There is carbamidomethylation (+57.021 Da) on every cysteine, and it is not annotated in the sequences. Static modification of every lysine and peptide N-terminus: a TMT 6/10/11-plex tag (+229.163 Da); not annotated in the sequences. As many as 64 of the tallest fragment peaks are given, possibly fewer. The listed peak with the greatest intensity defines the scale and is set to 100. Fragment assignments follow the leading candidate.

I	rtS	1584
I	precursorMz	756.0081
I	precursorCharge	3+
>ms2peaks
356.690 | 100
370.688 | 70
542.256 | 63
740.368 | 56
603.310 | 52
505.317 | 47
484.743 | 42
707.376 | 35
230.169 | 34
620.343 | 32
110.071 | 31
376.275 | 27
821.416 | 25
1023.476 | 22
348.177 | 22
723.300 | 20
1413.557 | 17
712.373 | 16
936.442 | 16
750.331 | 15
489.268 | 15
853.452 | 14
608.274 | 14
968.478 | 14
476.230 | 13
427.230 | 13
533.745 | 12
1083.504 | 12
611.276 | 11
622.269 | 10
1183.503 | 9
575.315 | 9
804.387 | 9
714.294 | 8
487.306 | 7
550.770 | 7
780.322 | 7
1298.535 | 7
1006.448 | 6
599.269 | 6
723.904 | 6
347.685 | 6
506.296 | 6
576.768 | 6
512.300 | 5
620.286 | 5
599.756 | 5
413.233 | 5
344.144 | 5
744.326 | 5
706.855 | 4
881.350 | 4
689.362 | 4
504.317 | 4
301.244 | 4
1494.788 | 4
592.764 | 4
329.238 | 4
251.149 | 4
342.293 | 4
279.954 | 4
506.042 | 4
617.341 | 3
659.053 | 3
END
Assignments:
376.275	y1 +K
505.317	y2 +E
620.343	y3 +D
707.376	y4 +S
821.416	y5 +N
936.442	y6 +D
1023.476	y7 +S
1183.503	y8 +C
1298.535	y9 +D
1413.557	y10 +D
329.238	b1 +V
489.268	b2 +C
603.310	b3 +N
740.368	b4 +H
370.688	b4++
853.452	b5 +L
427.230	b5++
968.478	b6 +D
484.743	b6++
1083.504	b7 +D
542.256	b7++
622.269	b8++ +C
723.300	b10++ +SD
780.322	b11++ +N
881.350	b13++ +SD
487.306	y2-H2O
689.362	y4-H2O
804.387	y5-NH3
1006.448	y7-NH3
476.230	b6-NH3++
533.745	b7-NH3++
714.294	b10-H2O++
301.244	a1
575.315	a3
712.373	a4
750.331	parent-NH3+++
251.149	HL internal
344.144	LDD internal
110.071	H immonium
230.169	intact tag
Possible peptides: {"VCNHLDDCSDNSDEK": 0.99}
Modified residues: only the fixed ones; Molecular formula: C84[13C]8H146N24[15N]2O36S2; Calculated mass: 2265.0044 Da; Share of listed intensity explained: 77%; Bond coverage: 14 of 14; From protein: EGF-like domain-containing protein (LRP2, A0ABI8A380); Residues: 3093-3107; Taxon: Felis catus; Precursor neutral mass: 2265.002 Da; Residues whose order the peaks leave open: none

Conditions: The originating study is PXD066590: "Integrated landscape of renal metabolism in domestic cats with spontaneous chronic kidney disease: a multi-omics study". The sample comes from Felis catus. Sample conditions: material: kidney cortex. Digestion of the proteins employed trypsin. Instrument: Orbitrap Fusion Lumos.